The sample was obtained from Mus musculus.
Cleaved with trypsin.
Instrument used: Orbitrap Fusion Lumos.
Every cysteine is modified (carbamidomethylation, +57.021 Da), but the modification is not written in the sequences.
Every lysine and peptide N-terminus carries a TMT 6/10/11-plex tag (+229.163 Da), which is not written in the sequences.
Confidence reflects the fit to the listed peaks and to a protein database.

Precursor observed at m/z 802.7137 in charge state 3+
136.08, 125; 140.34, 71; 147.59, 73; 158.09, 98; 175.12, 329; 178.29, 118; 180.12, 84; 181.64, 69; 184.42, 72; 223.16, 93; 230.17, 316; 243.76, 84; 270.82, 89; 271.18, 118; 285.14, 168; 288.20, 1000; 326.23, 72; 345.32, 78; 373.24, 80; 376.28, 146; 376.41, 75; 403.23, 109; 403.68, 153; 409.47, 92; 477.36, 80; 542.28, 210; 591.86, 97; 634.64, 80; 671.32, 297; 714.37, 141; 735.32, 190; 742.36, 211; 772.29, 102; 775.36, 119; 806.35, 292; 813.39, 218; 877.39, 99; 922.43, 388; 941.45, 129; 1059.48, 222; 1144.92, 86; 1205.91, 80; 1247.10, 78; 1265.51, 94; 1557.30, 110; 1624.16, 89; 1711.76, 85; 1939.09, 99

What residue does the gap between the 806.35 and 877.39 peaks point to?
The separation is 71.04, consistent with alanine (A) at residue mass 71.04.

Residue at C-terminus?
It is arginine (R).

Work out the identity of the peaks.
175.12 is y1 +R, 288.20 is y2 +L, 403.23 is y3 +D, 775.36 is y6 +NEE, 922.43 is y7 +F, 1059.48 is y8 +H, 735.32 is b4, 806.35 is b5 +A, 877.39 is b6 +A, 158.09 is y1-NH3, 271.18 is y2-NH3, 542.28 is b3-CH4SO, 671.32 is b4-CH4SO, 742.36 is b5-CH4SO, 813.39 is b6-CH4SO, 941.45 is b7-CH4SO, 285.14 is internal-HF, 230.17 is cleaved tag

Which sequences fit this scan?
M(ox)NDEAAQAGTLHFNEEDLR 99%

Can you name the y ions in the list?
y1, y2, y3, y6, y7 and y8.

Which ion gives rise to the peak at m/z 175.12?
The signal at m/z 175.12 corresponds to y1, namely the last residue (R), charge 1+.